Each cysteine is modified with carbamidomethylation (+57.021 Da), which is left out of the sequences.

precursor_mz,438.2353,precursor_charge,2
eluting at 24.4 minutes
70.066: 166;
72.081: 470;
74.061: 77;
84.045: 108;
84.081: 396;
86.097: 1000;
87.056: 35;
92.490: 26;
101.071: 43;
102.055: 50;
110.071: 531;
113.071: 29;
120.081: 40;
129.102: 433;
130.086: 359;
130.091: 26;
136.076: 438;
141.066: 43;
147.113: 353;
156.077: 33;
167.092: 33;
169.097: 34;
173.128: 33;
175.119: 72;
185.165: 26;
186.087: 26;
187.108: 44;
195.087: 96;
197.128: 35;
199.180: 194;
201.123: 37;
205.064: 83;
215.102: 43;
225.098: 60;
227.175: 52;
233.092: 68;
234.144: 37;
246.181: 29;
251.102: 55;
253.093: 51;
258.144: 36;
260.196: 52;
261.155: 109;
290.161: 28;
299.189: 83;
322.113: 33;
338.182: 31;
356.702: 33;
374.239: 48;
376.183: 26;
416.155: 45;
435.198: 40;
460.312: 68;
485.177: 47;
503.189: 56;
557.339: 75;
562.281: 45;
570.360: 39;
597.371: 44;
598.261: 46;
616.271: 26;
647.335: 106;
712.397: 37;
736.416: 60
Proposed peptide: YDHSLLK
Probability correct: 99%
Error: +1.3 ppm | Explained intensity: 65% | Cleavages seen: 6 of 6 | From protein: Fibrinogen alpha chain (fga, A0A671UFZ0) | Position in protein: 103-109 | Observed mass: 874.456 Da
Matched peaks: imm(K-NH3) = 84.081 | imm(L/I) = 86.097 | imm(H) = 110.071 | y(1)-H2O+ = 129.102 | y(1)-NH3+ = 130.086 | imm(Y) = 136.076 | y(1)+ = 147.113 | internal SL-CO = 173.128 | internal LL-CO = 199.180 | internal SL = 201.123 | internal HS = 225.098 | internal LL = 227.175 | a(2)+ = 251.102 | internal DH = 253.093 | y(2)+ = 260.196 | y(5)++ = 299.189 | internal HSL = 338.182 | y(6)++ = 356.702 | b(3)+ = 416.155 | y(4)+ = 460.312 | b(4)-H2O+ = 485.177 | b(4)+ = 503.189 | y(5)+ = 597.371 | b(5)-H2O+ = 598.261 | b(5)+ = 616.271 | y(6)+ = 712.397

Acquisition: Sample: Sparus aurata. Recorded for this sample: material: liver; trial: overcrowding; time: 54 days. The digesting enzyme was trypsin. Note that the instrument was Q Exactive.